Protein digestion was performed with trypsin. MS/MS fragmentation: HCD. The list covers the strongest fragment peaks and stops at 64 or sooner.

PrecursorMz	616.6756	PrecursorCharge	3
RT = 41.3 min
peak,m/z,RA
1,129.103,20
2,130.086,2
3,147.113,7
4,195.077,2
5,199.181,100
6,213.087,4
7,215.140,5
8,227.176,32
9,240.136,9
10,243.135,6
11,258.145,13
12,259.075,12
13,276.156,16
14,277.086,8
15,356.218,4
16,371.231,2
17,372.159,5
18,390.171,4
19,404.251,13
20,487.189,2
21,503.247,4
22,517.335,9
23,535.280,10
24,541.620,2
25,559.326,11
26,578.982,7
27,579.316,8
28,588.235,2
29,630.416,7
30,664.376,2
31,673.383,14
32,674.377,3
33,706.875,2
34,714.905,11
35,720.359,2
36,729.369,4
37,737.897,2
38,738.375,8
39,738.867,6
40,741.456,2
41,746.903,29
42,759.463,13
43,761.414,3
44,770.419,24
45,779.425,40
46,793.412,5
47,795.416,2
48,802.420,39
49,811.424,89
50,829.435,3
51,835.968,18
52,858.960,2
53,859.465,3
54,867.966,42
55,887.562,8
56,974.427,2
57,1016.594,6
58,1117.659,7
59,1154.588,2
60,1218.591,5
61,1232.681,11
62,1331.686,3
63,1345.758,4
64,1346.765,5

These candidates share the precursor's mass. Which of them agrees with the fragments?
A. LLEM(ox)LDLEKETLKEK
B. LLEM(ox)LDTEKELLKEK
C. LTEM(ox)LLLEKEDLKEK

Chosen: B (LLEM(ox)LDTEKELLKEK).

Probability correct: 99%
Assigned peaks:
- 129.10: y1-H2O
- 130.09: y1-NH3
- 147.11: y1
- 199.18: a2
- 215.14: int(LE-CO)
- 227.18: b2
- 243.14: int(LE)
- 258.15: y2-H2O
- 259.08: int(EM(ox)-H2O)
- 276.16: y2
- 277.09: int(EM(ox))
- 356.22: b3
- 371.23: y6-H2O^2
- 372.16: int(LEM(ox)-H2O)
- 390.17: int(LEM(ox))
- 404.25: y3
- 503.25: b4
- 517.34: y4
- 559.33: y9^2
- 578.98: y14^3
- 579.32: y14^3 M+1
- 630.42: y5
- 664.38: y11-H2O^2
- 673.38: y11^2
- 714.91: y12-CH4SO^2
- 737.90: y12-H2O^2
- 741.46: y6-H2O
- 746.90: y12^2
- 759.46: y6
- 779.43: y13-CH4SO^2
- 802.42: y13-H2O^2
- 811.42: y13^2
- 835.97: y14-CH4SO^2
- 858.96: y14-H2O^2
- 859.47: y14-H2O^2 M+1
- 867.97: y14^2
- 887.56: y7
- 1016.59: y8
- 1117.66: y9
- 1154.59: b10-CH4SO
- 1218.59: b10
- 1232.68: y10
- 1331.69: b11
- 1345.76: y11
- 1346.77: y11 M+1